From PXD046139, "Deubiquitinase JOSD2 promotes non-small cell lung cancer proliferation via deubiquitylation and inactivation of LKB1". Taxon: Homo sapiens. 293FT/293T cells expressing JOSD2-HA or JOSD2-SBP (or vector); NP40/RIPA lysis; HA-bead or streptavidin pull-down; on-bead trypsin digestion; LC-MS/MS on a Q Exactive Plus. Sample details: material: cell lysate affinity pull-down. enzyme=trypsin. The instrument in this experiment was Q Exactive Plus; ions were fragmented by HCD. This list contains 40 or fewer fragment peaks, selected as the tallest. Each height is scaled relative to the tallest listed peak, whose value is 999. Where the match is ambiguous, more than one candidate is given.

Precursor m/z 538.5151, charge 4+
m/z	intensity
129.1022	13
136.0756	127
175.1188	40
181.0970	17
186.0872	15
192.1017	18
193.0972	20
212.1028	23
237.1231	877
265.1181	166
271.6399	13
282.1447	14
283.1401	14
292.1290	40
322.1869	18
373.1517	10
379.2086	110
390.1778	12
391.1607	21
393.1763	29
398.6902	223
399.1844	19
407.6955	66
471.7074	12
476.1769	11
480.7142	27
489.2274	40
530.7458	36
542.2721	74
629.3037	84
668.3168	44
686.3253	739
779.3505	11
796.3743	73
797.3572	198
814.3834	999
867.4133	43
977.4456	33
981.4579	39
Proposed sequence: KGVC[Carbamidomethyl]PPASADETFTHHLQR
ID confidence: 0.60
Neutral mass: 2150.031 Da
Peak assignments:
m/z 175.1188: y(1)+ +R
m/z 542.2721: b(5)+
m/z 271.6399: b(5)++
m/z 796.3743: y(14)-H2O++